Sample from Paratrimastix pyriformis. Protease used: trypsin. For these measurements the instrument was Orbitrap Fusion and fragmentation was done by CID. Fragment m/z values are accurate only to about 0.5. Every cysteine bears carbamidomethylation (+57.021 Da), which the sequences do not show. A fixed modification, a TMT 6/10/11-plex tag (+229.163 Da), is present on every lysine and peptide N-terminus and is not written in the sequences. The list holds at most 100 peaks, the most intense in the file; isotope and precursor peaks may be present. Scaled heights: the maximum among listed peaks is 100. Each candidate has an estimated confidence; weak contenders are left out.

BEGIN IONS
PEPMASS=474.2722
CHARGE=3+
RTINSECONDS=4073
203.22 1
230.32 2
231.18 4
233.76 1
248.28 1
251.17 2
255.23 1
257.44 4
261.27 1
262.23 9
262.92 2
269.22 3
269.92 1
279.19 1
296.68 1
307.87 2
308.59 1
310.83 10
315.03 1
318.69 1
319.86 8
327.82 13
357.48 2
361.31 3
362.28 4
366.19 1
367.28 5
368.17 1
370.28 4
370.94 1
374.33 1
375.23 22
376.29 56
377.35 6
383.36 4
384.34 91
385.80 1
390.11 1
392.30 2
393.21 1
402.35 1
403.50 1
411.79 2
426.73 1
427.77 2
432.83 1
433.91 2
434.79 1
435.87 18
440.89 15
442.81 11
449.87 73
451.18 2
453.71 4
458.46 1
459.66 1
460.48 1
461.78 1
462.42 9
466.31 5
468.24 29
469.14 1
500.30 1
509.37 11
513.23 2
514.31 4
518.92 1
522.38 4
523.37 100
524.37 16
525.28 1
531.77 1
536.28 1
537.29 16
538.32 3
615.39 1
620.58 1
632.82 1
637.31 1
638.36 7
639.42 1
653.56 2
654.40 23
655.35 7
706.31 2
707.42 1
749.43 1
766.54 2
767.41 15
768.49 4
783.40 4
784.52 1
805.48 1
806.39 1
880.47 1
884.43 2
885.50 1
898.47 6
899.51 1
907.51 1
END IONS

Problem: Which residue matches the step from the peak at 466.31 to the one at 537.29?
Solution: The difference is 70.98, which corresponds to alanine (A), residue mass 71.04.

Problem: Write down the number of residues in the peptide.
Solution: Residue count: 8.

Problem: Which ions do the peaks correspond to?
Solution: 376.29 = y1 +K; 523.37 = y2 +F; 262.23 = y2(2+); 654.40 = y3 +M; 327.82 = y3(2+); 783.40 = y4 +E; 392.30 = y4(2+); 442.81 = y5(2+) +T; 367.28 = b1 +H; 466.31 = b2 +V; 537.29 = b3 +A; 269.22 = b3(2+); 638.36 = b4 +T; 319.86 = b4(2+); 767.41 = b5 +E; 384.34 = b5(2+); 898.47 = b6 +M; 449.87 = b6(2+); 383.36 = y4-H2O(2+); 310.83 = b4-H2O(2+); 375.23 = b5-H2O(2+); 440.89 = b6-H2O(2+); 514.31 = b7-H2O(2+); 509.37 = a3; 468.24 = precursor-H2O(3+); 368.17 = b1 isotope; 377.35 = y1 isotope; 524.37 = y2 isotope; 538.32 = b3 isotope; 639.42 = b4 isotope; 655.35 = y3 isotope; 768.49 = b5 isotope; 784.52 = y4 isotope; 899.51 = b6 isotope

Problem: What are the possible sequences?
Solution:
1. HVATEMFK [0.99]

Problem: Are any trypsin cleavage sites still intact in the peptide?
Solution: Zero.

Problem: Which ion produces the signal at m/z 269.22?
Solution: The signal at m/z 269.22 is annotated b3(2+): the first 3 residues (HVA), charge 2+.

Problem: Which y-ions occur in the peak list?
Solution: y1, y2, y3, y4 and y5.

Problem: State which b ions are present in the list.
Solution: b1, b2, b3, b4, b5 and b6.